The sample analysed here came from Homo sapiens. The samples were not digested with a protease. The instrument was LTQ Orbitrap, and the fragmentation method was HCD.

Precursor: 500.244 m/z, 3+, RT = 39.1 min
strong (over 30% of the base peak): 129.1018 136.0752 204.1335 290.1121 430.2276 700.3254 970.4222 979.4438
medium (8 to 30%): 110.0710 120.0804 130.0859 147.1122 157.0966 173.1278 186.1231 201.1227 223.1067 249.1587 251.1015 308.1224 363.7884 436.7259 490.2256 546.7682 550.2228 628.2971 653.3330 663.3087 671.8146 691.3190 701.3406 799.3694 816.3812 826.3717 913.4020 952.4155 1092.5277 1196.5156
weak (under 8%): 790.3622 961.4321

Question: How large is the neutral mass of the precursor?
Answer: With 1.00728 as the proton mass, (m/z − 1.00728) × 3 = 1497.710 Da.

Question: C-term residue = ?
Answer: Lysine (K)

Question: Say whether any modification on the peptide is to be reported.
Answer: No reportable modification.

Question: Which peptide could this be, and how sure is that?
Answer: VGSYIYDRDPEGK (prob. 99%)

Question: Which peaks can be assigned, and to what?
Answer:
- a2, 129.1018
- y1-NH3, 130.0859
- Imm-Y, 136.0752
- y1, 147.1122
- b2, 157.0966
- y2-H2O, 186.1231
- y2, 204.1335
- internal SY-CO, 223.1067
- internal SY, 251.1015
- internal GSY-H2O, 290.1121
- internal GSY, 308.1224
- y4, 430.2276
- y8^2+, 490.2256
- y9^2+, 546.7682
- internal YDRD, 550.2228
- y10^2+, 628.2971
- y11^2+, 671.8146
- y12-H2O^2+, 691.3190
- y12^2+, 700.3254
- y7, 816.3812
- y8-H2O, 961.4321
- y8, 979.4438
- y9, 1092.5277

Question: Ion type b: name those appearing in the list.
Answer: b2.

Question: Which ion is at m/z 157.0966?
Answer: m/z 157.0966 is assigned as b2, that is, the first 2 residues (VG), charge 1+.

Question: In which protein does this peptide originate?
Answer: Cysteine-rich protein 2 (CRIP2, P52943), residues 193 to 205.